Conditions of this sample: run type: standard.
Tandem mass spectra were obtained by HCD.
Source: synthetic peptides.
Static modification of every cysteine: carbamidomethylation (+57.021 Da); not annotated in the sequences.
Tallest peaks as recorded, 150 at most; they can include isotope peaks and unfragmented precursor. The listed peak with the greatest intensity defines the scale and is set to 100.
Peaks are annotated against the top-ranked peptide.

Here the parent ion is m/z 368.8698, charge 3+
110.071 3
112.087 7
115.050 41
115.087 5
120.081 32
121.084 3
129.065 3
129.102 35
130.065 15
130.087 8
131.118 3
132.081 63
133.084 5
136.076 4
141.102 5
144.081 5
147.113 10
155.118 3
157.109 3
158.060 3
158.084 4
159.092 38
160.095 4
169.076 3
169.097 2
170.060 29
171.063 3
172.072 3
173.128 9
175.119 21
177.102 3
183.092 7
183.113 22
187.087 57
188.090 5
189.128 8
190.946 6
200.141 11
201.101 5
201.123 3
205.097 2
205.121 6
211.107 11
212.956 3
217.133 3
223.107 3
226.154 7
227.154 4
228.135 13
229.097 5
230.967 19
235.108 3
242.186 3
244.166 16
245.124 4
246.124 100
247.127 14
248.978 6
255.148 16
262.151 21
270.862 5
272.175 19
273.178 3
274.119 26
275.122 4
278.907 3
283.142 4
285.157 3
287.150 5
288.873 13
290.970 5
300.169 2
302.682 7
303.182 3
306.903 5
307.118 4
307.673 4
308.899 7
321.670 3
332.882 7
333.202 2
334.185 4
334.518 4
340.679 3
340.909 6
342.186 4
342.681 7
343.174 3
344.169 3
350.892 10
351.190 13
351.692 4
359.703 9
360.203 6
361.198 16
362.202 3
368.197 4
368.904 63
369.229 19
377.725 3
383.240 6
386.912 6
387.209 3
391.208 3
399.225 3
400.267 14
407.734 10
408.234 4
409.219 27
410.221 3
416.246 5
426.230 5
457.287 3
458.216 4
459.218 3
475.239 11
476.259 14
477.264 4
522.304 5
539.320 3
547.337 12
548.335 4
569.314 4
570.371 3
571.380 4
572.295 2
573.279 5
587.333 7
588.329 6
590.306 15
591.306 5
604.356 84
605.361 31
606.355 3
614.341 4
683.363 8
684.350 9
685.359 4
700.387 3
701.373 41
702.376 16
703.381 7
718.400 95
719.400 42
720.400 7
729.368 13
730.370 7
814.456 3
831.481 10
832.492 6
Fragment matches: 147.11: y1; 244.17: y2; 400.27: y3; 547.34: y4; 604.36: y5; 302.68: y5(2+); 718.40: y6; 359.70: y6(2+); 831.48: y7; 416.25: y7(2+); 274.12: b2; 129.10: y1-H2O; 130.09: y1-NH3; 226.15: y2-H2O; 383.24: y3-NH3; 587.33: y5-NH3; 701.37: y6-NH3; 351.19: y6-NH3(2+); 814.46: y7-NH3; 407.73: y7-NH3(2+); 246.12: a2; 172.07: int. NG; 177.10: int. GF-CO; 200.14: int. LN-CO; 205.10: int. GF; 228.14: int. LN; 272.18: int. WL-CO; 285.16: int. LNG; 300.17: int. WL; 361.20: int. GFR; 475.24: int. NGFR; 112.09: R-NH3 immonium; 120.08: F immonium; 159.09: W immonium; 121.08: F immonium iso1; 160.10: W immonium iso1; 247.13: a2 iso1; 273.18: int. WL-CO iso1; 275.12: b2 iso1; 303.18: y5(2+) iso1; 351.69: y6-NH3(2+) iso1; 360.20: y6(2+) iso1; 362.20: int. GFR iso1; 408.23: y7-NH3(2+) iso1; 548.34: y4 iso1; 605.36: y5 iso1; 702.38: y6-NH3 iso1; 703.38: y6-NH3 iso2; 719.40: y6 iso1; 720.40: y6 iso2
Rank 1: SWLNGFRPK
Certainty: 99%
Modified residues: none
Mass error: -0.0 ppm
Matched intensity: 50%
Bonds covered: 7 of 8
Residues whose order the peaks leave open: S1-W2